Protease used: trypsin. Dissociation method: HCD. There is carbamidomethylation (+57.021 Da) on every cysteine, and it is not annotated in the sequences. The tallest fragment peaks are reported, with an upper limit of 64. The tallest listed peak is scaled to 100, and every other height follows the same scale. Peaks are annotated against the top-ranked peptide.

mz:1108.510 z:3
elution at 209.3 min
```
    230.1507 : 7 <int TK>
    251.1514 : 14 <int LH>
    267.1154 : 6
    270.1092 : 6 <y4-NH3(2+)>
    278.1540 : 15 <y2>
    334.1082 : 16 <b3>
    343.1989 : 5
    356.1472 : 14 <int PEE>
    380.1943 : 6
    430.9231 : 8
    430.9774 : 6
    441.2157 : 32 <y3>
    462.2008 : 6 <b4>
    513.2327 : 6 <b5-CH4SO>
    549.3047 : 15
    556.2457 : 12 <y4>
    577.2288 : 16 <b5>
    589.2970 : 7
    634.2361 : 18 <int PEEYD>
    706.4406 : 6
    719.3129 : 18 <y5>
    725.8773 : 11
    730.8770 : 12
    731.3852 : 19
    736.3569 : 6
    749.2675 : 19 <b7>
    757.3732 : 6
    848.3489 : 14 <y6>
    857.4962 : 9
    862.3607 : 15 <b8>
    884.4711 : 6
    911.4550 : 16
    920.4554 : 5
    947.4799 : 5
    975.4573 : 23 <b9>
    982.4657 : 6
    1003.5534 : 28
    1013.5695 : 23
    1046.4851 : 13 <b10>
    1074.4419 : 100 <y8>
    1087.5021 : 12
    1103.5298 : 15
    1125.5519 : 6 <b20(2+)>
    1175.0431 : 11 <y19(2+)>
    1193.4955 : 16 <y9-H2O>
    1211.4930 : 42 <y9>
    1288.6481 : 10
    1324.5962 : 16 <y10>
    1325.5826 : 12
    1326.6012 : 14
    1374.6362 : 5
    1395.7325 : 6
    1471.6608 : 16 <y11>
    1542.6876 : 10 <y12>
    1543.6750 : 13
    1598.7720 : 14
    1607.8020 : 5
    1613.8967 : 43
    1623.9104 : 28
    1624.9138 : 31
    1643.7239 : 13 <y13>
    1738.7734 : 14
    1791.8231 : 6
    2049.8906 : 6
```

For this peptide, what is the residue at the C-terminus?
Lysine [K].

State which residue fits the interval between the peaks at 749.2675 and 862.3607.
The spacing comes out at 113.0932. That corresponds to leucine or isoleucine (L/I), residue mass 113.0841.

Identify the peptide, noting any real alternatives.
M(ox)ADKDGDLIATKEEFTAFLHPEEYDYMK
Est. probability: 0.99

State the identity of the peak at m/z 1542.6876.
The identity of the m/z 1542.6876 peak is y12: the last 12 residues (AFLHPEEYDYMK), charge 1+.

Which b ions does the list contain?
b3, b4, b5, b7, b8, b9, b10 and b20.

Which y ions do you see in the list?
y2, y3, y4, y5, y6, y8, y9, y10, y11, y12, y13 and y19.

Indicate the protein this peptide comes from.
Calumenin (CALU, O43852), residues 162 to 189.